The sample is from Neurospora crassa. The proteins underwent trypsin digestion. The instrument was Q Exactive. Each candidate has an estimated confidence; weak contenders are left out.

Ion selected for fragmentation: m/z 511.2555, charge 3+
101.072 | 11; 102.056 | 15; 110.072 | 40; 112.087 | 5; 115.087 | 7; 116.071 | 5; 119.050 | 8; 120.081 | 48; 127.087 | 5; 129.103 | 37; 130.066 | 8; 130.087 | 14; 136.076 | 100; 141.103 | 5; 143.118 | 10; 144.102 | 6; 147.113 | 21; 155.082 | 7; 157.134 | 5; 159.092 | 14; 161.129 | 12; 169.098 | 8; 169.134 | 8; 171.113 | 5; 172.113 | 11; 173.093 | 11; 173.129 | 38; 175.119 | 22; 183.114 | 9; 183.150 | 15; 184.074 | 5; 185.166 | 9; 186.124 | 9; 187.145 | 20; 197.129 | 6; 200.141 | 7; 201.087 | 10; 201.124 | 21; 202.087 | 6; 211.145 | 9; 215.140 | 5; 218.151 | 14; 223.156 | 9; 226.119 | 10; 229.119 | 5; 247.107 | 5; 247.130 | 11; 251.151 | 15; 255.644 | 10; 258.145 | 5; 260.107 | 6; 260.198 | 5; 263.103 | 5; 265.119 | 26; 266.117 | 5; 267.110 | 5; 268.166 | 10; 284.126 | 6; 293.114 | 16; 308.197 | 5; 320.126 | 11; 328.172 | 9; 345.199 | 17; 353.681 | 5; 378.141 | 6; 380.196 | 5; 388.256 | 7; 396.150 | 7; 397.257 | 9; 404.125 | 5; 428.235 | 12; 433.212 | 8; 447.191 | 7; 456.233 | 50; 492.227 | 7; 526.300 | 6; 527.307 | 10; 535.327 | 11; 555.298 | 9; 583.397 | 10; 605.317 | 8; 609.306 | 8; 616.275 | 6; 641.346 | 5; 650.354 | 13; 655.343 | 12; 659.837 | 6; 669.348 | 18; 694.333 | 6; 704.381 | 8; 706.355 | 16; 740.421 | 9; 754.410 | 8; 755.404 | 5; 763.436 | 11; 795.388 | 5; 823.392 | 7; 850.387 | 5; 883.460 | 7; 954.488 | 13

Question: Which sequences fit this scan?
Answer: YEATIAEVEEHLK (0.90)

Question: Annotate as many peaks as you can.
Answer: 102.056: imm(E); 110.072: imm(H); 129.103: y1-H2O; 130.087: y1-NH3; 136.076: imm(Y); 147.113: y1; 260.198: y2; 265.119: a2; 293.114: b2; 328.172: y5^2; 378.141: internal-EEH-H2O; 380.196: internal-EHL; 396.150: internal-EEH; 397.257: y3; 447.191: b4-H2O; 526.300: y4; 655.343: y5; 754.410: y6; 883.460: y7; 954.488: y8

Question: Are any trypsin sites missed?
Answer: No missed sites.